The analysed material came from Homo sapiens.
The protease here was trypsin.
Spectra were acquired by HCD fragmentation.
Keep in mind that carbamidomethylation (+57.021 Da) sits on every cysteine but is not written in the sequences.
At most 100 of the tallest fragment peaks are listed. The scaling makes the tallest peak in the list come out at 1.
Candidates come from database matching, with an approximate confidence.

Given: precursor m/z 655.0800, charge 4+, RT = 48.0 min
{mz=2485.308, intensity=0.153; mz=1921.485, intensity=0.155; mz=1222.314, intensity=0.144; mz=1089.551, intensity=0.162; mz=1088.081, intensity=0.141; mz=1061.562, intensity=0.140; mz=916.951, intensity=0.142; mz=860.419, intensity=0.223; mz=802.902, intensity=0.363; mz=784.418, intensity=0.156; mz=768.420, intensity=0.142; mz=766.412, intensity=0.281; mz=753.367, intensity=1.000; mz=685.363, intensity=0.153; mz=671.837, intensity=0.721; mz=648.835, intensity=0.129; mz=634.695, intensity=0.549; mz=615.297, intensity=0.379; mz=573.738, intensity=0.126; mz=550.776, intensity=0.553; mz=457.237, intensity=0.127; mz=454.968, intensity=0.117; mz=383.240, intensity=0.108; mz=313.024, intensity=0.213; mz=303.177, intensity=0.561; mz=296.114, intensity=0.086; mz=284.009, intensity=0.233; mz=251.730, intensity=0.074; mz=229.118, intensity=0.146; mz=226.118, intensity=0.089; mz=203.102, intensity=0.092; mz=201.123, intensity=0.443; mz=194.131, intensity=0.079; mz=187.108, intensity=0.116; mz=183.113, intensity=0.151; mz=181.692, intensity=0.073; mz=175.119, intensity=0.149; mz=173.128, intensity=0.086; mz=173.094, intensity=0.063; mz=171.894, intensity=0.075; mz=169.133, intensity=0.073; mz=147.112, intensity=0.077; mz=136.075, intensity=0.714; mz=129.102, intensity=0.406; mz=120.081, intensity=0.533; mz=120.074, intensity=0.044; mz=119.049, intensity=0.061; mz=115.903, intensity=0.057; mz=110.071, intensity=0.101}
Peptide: EVVNKDVLDVYIEHRLMMEQR isolated at M+1
ID confidence: 75%
Alternative assignments: EVVN[Deamidated]KDVLDVYIEHRLMMEQR 15%
Either deamidation, or the instrument picked a heavier isotope.
Protein match: DNA replication licensing factor MCM7 (MCM7, P33993)
Position in protein: 92-112
Assigned peaks for the first candidate: y11++ at 753.37 | y10++ at 671.84 | Y immonium at 136.08 | y2+ at 303.18 | y8++ at 550.78 | a2+ at 201.12 | y9++ at 615.30 | y12++ at 802.90 | b7-H2O+ at 766.41 | y13++ at 860.42 | b7+ at 784.42 | y1+ at 175.12 | b2+ at 229.12 | y14++ at 916.95 | int(VNKD) at 457.24 | H immonium at 110.07